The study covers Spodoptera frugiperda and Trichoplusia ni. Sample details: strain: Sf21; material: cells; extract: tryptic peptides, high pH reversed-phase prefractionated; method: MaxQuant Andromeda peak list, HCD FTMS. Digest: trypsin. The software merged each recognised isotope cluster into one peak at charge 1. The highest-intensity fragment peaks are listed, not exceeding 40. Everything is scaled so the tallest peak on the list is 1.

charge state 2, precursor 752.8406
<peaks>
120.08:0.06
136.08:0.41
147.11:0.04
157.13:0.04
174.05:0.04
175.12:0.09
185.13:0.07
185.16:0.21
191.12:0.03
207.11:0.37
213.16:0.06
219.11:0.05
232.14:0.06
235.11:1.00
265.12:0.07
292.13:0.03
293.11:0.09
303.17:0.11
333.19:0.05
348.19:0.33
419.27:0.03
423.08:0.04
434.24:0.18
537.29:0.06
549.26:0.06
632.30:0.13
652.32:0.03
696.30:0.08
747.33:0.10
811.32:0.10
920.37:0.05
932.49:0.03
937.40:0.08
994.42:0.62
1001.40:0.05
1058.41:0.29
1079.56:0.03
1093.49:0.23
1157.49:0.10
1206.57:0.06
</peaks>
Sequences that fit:
1) YALVGW[Trp->Kynurenin]DM[Oxidation]DTTGR (probable, 90%)
Modifications: oxidation to kynurenine on W6 and oxidation on M8
Theoretical neutral mass: 1503.6664 Da
Error: +0.2 ppm
Intensity explained: 85%
Backbone bonds with an ion: 11 of 12
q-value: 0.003
Precursor neutral mass: 1503.667 Da
Residues whose order the peaks leave open: Y1-A2
Fragment assignments:
136.08	immonium Y
157.13	AL-28 internal
175.12	y1
185.13	AL internal
185.16	LV-28 internal
207.11	a2
213.16	LV internal
232.14	y2
235.11	b2
333.19	y3
348.19	b3
434.24	y4
549.26	y5
632.30	y6-64
696.30	y6
747.33	y7-64
811.32	y7
937.40	y8-64
994.42	y9-64
1001.40	y8
1058.41	y9
1093.49	y10-64
1157.49	y10
1206.57	y11-64